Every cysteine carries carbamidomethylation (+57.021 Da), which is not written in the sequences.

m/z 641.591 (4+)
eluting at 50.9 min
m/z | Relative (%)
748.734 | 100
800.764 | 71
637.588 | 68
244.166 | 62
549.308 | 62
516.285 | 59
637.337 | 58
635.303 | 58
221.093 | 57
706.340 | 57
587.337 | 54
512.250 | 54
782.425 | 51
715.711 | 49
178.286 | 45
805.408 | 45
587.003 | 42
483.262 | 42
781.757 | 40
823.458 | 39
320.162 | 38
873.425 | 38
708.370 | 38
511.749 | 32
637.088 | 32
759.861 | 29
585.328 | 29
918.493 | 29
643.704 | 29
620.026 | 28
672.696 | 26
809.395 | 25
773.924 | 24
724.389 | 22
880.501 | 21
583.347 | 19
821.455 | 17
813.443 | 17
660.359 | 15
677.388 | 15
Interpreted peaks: 244.166 y2, 583.347 y5, 585.328 y10(2+), 677.388 y12(2+), 813.443 y15(2+), 672.696 y18(3+), 715.711 y19(3+), 748.734 y20(3+), 781.757 y21(3+), 800.764 y22(3+), 221.093 b2, 320.162 b3, 823.458 y7-NH3, 637.088 prec-H2O(4+), 637.337 prec-NH3(4+), 637.588 prec-NH3(4+) M+1
Ranked matches:
1. YGVVEFDKNGTAISLEEKPLEPK (confidence 90%)
Mods: none
Chemical formula: C116H183N27O38
Monoisotopic mass: 2562.3217 Da
Cleavages seen: 10 of 22
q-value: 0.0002
Species: Escherichia coli
Neutral mass: 2562.335 Da
Residues whose order the peaks leave open: F6-K8, N9-T11, A12-I13, S14-K18, P19-E21, P22-K23

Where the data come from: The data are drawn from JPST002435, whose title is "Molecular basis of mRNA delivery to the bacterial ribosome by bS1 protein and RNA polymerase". Origin (species): Escherichia coli. Sample details: fraction: peptide SEC fraction 8. The proteins had been digested by trypsin. Mass spectrometer Orbitrap Fusion Lumos, fragmentation HCD.